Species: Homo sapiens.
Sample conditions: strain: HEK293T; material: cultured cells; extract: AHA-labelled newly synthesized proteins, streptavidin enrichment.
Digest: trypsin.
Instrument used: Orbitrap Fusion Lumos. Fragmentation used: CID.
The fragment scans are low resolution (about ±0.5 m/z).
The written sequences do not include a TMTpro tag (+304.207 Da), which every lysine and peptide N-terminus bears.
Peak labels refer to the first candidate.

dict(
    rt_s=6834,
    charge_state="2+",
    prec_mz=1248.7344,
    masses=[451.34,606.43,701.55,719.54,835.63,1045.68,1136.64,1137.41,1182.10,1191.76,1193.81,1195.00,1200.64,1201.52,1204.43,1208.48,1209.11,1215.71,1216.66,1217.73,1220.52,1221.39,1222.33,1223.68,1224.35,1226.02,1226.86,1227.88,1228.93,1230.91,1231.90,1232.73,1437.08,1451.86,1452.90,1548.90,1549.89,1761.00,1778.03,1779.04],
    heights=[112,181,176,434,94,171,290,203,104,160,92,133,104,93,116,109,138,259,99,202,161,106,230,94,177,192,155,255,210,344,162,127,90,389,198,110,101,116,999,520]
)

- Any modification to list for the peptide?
  No reportable modification.

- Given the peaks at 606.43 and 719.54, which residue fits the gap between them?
  The observed gap, 113.11, agrees with the residue mass of leucine or isoleucine (L/I), 113.08.

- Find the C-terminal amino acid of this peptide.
  Lysine (K).

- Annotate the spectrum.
  451.34 -> y1 | 606.43 -> b3 | 701.55 -> b4-18 | 719.54 -> b4 | 835.63 -> y5 | 1045.68 -> b7 | 1191.76 -> y8 | 1451.86 -> y10 | 1452.90 -> y10 M+1 | 1548.90 -> b11 | 1549.89 -> b11 M+1 | 1761.00 -> b13 | 1778.03 -> y13 | 1779.04 -> y13 M+1

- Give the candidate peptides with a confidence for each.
  TVTIPTQPYQDIVTALK
Confidence: 0.99